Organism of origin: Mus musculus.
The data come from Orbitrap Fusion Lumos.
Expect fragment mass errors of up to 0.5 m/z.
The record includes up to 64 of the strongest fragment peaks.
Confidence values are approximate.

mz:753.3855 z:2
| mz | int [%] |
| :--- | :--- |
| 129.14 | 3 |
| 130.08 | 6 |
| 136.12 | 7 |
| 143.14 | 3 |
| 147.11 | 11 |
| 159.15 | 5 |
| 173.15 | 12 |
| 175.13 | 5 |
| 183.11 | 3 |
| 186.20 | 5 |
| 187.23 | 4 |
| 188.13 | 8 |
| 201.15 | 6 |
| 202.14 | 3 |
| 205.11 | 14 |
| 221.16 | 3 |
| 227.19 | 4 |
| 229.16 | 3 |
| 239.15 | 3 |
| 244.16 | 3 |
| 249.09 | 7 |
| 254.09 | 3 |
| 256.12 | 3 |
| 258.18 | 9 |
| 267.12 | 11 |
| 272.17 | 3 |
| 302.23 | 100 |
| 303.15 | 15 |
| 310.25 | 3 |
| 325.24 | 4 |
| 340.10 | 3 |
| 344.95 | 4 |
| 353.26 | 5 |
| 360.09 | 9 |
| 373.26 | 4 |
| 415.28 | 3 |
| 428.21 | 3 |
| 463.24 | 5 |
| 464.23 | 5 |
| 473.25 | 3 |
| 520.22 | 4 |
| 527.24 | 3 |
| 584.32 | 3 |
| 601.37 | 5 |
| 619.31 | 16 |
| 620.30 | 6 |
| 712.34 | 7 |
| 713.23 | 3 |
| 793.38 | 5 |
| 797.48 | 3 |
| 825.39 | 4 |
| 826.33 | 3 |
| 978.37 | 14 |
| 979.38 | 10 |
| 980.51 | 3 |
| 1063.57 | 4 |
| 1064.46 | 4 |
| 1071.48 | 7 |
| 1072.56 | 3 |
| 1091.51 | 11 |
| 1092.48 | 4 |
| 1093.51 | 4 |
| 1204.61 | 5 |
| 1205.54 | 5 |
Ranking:
  EGDLIT(ph)LLVPEAR: 0.60
Measured neutral mass: 1504.756 Da
Explained peaks: 302.23 b3 | 978.37 y8 | 1091.51 y9 | 979.38 y8 13C | 159.15 a2 | 175.13 y1 | 1204.61 y10 | 1205.54 y10 13C | 1092.48 y9 13C | 797.48 y7 | 415.28 b4 | 229.16 y2-NH3